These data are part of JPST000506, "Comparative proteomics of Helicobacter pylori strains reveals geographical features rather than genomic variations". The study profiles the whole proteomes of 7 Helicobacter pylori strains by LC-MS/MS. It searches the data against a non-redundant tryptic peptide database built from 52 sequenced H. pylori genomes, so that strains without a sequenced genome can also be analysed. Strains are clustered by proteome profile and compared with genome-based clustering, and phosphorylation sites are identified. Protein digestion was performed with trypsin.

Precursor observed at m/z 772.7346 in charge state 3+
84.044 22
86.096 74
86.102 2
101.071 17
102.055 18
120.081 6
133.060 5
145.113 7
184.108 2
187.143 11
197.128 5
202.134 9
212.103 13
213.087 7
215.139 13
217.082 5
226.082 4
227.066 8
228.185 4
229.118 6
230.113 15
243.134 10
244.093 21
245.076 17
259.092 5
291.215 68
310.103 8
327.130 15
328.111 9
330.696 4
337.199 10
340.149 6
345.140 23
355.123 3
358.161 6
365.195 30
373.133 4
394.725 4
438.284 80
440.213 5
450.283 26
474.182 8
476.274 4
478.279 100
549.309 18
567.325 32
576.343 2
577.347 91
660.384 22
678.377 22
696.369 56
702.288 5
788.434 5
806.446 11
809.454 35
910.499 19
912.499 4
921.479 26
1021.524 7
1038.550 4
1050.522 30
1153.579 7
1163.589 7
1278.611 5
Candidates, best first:
- [iTRAQ4plex]-GYLVTQDELDQTLEEFK[iTRAQ4plex] (high)
Mods: an iTRAQ 4-plex tag on the N-terminus and an iTRAQ 4-plex tag on K17
Molecular formula: C98[13C]6H162N22[15N]2O35
Calculated monoisotopic mass: 2315.1776 Da
Error: +1.9 ppm
Share of listed intensity explained: 90%
Order not fixed by the main ion series: T5-Q6
Peak labels:
84.044 22 imm(E-H2O)
86.096 74 imm(L/I)
86.102 2 ?
101.071 17 imm(Q)
102.055 18 imm(E)
120.081 6 imm(F)
133.060 5 ?
145.113 7 ?
184.108 2 ?
187.143 11 int. TL-CO
197.128 5 int. TL-H2O
202.134 9 b1
212.103 13 int. TQ-H2O
213.087 7 ?
215.139 13 int. TL
217.082 5 int. DE-CO
226.082 4 ?
227.066 8 int. DE-H2O
228.185 4 ?
229.118 6 int. LD
230.113 15 int. TQ
243.134 10 int. EL
244.093 21 int. QD
245.076 17 int. DE
259.092 5 int. EE
291.215 68 y1
310.103 8 ?
327.130 15 int. TQD-H2O
328.111 9 ?
330.696 4 ?
337.199 10 a2
340.149 6 int. DEL-H2O
345.140 23 int. TQD
355.123 3 int. QDE-H2O
358.161 6 int. DEL
365.195 30 b2
373.133 4 int. QDE
394.725 4 ?
438.284 80 y2
440.213 5 ?
450.283 26 a3
474.182 8 int. TQDE
476.274 4 ?
478.279 100 b3
549.309 18 y3-H2O
567.325 32 y3
576.343 2 ?
577.347 91 b4
660.384 22 b5-H2O
678.377 22 ?
696.369 56 y4
702.288 5 ?
788.434 5 b6-H2O
806.446 11 b6
809.454 35 y5
910.499 19 y6
912.499 4 ?
921.479 26 b7
1021.524 7 y7-NH3
1038.550 4 y7
1050.522 30 b8
1153.579 7 y8
1163.589 7 ?
1278.611 5 ?